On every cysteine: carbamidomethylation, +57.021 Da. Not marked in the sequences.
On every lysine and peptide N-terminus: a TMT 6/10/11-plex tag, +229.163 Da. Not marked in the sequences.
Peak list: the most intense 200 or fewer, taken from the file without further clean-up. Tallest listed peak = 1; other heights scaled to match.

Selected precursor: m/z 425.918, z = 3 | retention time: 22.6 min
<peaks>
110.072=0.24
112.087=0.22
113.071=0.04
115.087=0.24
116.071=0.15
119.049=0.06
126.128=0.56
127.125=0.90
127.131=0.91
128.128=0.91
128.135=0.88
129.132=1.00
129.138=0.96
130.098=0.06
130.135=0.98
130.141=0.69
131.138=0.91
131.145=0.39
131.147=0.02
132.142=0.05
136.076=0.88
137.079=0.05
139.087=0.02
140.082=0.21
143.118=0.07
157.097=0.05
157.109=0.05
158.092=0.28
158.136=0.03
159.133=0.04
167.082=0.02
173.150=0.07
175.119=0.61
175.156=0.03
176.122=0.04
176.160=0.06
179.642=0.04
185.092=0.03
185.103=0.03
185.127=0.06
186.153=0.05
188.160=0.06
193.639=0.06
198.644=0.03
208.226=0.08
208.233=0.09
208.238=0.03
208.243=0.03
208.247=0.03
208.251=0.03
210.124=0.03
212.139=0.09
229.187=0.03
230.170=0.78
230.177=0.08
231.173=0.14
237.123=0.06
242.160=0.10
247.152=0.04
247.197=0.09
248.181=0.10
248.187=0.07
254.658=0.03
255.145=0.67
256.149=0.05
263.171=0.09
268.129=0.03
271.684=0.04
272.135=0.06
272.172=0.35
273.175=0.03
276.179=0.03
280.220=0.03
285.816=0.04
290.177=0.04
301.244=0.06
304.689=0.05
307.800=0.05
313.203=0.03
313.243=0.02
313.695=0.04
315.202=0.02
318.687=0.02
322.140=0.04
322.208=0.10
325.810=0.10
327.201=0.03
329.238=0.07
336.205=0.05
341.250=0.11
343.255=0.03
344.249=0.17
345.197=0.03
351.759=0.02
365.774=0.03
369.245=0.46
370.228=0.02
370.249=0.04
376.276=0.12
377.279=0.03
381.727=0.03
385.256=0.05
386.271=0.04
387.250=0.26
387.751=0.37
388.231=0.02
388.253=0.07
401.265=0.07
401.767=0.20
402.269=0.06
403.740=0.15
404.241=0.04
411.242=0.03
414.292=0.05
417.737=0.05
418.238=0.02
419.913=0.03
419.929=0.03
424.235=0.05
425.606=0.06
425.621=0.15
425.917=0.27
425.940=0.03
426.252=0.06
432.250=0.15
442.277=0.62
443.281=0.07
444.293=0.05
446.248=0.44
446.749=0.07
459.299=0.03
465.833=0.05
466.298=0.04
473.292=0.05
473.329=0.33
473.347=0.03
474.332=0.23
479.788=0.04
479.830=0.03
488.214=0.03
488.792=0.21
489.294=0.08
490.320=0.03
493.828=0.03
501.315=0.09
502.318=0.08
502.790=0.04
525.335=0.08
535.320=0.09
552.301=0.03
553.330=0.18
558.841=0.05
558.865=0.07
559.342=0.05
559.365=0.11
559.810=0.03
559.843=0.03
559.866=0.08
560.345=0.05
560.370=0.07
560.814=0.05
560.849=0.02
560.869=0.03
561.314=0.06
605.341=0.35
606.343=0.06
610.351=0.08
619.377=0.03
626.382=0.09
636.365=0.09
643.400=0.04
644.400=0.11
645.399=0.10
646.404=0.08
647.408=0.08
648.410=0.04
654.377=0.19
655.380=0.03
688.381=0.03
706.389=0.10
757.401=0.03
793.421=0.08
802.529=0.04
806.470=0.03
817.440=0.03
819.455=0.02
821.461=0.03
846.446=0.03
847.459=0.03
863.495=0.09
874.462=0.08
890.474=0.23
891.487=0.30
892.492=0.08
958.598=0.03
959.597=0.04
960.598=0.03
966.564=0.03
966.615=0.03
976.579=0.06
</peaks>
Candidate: RPSTYGIPR
ID confidence: 0.99
PTMs: only the fixed ones | Formula: C54[13C]4H95N16[15N]O15 | Monoisotopic mass: 1274.7298 Da | Cleavages seen: 8 of 8 | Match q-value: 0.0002
Explained peaks:
129.132	reporter
130.135	reporter
129.138	reporter
128.128	reporter
127.131	reporter
131.138	reporter
127.125	reporter
128.135	reporter
136.076	Y immonium
230.170	intact tag
130.141	reporter
255.145	y_2-NH3
442.277	y_4
175.119	y_1
126.128	reporter
446.248	b_6++
131.145	reporter
272.172	y_2
605.341	y_5
891.487	b_6
158.092	y_1-NH3
425.917	prec+++
890.474	y_8
112.087	R-NH3 immonium
654.377	b_4-NH3
553.330	b_3-NH3
231.173	intact tag 13C
706.389	y_6
863.495	a_6
892.492	b_6 13C
874.462	b_6-NH3
793.421	y_7
446.749	b_6++ 13C
443.281	y_4 13C
606.343	y_5 13C
426.252	prec+++ 13C
193.639	b_1++
256.149	y_2-NH3 13C
157.097	PS-CO internal
132.142	reporter 13C
157.109	y_1-H2O
385.256	y_3
417.737	b_5++
336.205	b_4++
137.079	Y immonium 13C
386.271	b_1
176.122	y_1 13C
466.298	b_2-NH3
502.790	b_7++
322.140	TYG internal
419.913	prec-H2O+++
327.201	b_4-H2O++
817.440	b_5-NH3
688.381	y_6-H2O
273.175	y_2 13C
185.092	PS internal
655.380	b_4-NH3 13C
167.082	PS-H2O internal
418.238	b_5++ 13C
131.147	reporter

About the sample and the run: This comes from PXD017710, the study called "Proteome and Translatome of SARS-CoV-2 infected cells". Species sampled: Homo sapiens. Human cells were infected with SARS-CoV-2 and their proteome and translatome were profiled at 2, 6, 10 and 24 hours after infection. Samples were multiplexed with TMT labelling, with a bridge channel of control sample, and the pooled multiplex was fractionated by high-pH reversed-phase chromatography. The sample: run type: fraction series; material: cells; fraction: 5. Digestion enzyme: trypsin. Acquisition details: instrument Q Exactive HF, fragmentation HCD.